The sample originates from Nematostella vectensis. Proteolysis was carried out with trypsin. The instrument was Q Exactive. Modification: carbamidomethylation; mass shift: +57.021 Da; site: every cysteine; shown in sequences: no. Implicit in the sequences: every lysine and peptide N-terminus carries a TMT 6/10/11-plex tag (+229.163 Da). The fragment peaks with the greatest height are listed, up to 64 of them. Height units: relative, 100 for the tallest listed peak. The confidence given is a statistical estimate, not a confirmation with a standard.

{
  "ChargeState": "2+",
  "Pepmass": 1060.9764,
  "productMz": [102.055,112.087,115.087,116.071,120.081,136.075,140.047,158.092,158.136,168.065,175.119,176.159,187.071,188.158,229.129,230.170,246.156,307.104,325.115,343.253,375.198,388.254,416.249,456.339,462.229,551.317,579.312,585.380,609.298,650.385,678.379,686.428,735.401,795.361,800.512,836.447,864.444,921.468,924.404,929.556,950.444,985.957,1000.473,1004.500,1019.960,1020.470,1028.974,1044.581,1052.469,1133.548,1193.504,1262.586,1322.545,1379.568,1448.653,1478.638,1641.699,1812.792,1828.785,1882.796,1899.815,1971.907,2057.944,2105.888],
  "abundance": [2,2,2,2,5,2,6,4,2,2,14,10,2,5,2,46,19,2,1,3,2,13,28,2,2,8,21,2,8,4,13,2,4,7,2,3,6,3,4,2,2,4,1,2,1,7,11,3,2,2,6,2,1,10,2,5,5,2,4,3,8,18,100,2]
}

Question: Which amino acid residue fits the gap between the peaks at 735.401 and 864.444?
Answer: Measured gap 129.043 versus residue mass 129.043: a match to glutamate (E).

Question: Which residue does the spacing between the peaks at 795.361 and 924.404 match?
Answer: Between the peaks lies a gap of 129.043, matching glutamate (E), for which the residue mass is 129.043.

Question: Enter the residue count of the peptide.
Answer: Length: 16 residues.

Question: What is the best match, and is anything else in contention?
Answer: WYVGEGM[+15.9949]EEGEFSEAR, probability 99%

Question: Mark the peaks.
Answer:
immonium E	102.055
immonium R-NH3	112.087
immonium F	120.081
immonium Y	136.075
y(1)-NH3	158.092
y(1)	175.119
y(2)-NH3	229.129
intact tag	230.170
y(2)	246.156
y(3)	375.198
a(1)	388.254
b(1)	416.249
y(4)	462.229
a(2)	551.317
b(2)	579.312
y(5)	609.298
a(3)	650.385
b(3)	678.379
b(4)	735.401
y(7)	795.361
a(5)	836.447
b(5)	864.444
b(6)	921.468
y(8)	924.404
b(7)-CH4SO	1004.500
prec-CH4SO++	1028.974
prec-NH3++	1052.469
b(8)-CH4SO	1133.548
y(11)-CH4SO	1193.504
b(9)-CH4SO	1262.586
y(12)-CH4SO	1322.545
y(13)-CH4SO	1379.568
b(11)-CH4SO	1448.653
y(14)-CH4SO	1478.638
b(12)-H2O	1641.699

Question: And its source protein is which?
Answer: Tubulin alpha chain (NEMVEDRAFT_v1g202466, A7RUT1), residues 407 to 422; the same sequence is also encoded elsewhere (other genes: 15).